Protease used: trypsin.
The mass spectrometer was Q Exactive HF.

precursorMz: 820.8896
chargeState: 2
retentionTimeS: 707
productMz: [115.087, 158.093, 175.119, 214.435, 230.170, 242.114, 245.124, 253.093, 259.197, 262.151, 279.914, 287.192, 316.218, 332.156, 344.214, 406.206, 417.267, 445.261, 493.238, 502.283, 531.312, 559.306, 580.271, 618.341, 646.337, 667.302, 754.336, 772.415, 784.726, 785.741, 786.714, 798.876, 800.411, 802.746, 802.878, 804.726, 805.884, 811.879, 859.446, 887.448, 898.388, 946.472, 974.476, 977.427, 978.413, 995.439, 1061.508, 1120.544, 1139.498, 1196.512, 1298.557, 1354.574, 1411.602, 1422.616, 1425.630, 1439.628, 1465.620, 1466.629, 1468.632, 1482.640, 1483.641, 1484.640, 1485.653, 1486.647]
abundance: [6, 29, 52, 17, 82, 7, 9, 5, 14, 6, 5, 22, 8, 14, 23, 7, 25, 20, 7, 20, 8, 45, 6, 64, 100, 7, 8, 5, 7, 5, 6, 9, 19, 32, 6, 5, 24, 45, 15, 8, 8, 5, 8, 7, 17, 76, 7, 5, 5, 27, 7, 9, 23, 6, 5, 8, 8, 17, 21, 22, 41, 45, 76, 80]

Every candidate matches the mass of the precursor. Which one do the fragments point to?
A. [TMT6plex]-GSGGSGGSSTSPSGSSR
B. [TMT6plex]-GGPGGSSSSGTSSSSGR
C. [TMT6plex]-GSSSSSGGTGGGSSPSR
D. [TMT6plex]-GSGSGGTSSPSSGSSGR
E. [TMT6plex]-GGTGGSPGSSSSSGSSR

Option E, [TMT6plex]-GGTGGSPGSSSSSGSSR. b and y ions matched: 7 for A, 9 for B, 5 for C, 5 for D and 22 for E.

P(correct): 0.99
Peak annotations:
175.119	y1
262.151	y2
406.206	y4
493.238	y5
580.271	y6
667.302	y7
754.336	y8
898.388	y10
995.439	y11
1139.498	y13
1196.512	y14
1354.574	y16
287.192	b1
344.214	b2
445.261	b3
502.283	b4
559.306	b5
646.337	b6
800.411	b8
887.448	b9
974.476	b10
1061.508	b11
158.093	y1-NH3
245.124	y2-NH3
332.156	y3-NH3
977.427	y11-H2O
978.413	y11-NH3
259.197	a1
316.218	a2
417.267	a3
531.312	a5
618.341	a6
772.415	a8
859.446	a9
811.879	prec-H2O++
242.114	int. GSP
230.170	tag ion